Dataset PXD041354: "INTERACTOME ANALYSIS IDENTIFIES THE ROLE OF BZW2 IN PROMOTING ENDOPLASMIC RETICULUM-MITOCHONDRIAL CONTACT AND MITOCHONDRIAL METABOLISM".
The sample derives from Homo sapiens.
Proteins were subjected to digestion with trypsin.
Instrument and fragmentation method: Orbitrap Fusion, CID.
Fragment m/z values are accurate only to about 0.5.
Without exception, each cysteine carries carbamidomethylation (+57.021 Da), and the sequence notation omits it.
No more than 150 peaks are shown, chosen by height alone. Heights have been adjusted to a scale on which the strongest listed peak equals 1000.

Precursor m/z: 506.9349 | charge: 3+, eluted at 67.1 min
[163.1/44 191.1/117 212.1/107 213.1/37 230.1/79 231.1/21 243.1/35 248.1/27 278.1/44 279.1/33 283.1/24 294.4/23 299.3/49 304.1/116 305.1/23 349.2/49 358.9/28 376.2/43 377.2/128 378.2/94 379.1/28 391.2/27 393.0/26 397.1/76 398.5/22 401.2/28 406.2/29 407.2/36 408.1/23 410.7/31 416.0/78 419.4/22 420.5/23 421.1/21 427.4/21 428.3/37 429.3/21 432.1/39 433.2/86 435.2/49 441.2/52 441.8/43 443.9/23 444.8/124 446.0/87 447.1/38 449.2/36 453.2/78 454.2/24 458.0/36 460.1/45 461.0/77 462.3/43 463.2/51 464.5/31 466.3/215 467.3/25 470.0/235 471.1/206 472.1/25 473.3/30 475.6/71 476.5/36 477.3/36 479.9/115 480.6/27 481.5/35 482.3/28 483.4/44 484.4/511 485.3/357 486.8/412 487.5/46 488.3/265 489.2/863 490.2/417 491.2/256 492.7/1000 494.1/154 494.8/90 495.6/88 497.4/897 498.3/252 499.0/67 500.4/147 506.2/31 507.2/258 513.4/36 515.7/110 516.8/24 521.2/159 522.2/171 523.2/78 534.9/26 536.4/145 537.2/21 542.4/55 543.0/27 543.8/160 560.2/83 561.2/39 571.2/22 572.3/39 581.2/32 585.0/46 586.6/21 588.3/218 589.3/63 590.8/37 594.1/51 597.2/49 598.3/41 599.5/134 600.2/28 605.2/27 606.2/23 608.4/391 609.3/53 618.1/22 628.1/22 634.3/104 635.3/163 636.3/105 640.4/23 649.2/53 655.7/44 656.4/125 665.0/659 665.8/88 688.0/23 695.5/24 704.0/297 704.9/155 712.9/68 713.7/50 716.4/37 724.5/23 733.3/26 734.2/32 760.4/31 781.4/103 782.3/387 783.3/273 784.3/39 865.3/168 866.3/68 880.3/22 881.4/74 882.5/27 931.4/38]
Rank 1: [Carbamyl]-FLEQQNQVLQTK
How sure: 85%
PTMs: carbamylation on the N-terminus
Elemental formula: C66H107N19O22
Mass error: -0.6 ppm
Share of listed intensity explained: 21%
Cleavages seen: 9 of 11
Stretches of unproven order: Q5-N6, T11-K12
Labelled peaks: 489.2 y4+ | 665.0 y11++ | 608.4 y10++ | 588.3 y5+ | 466.3 b7++ | 543.8 y9++ | 191.1 b1+ | 304.1 b2+ | 479.9 y8++ | 515.7 b8++ | 433.2 b3+ | 589.3 y5+ M+1 | 376.2 y3+ | 931.4 b7+ | 716.4 y6+ | 248.1 y2+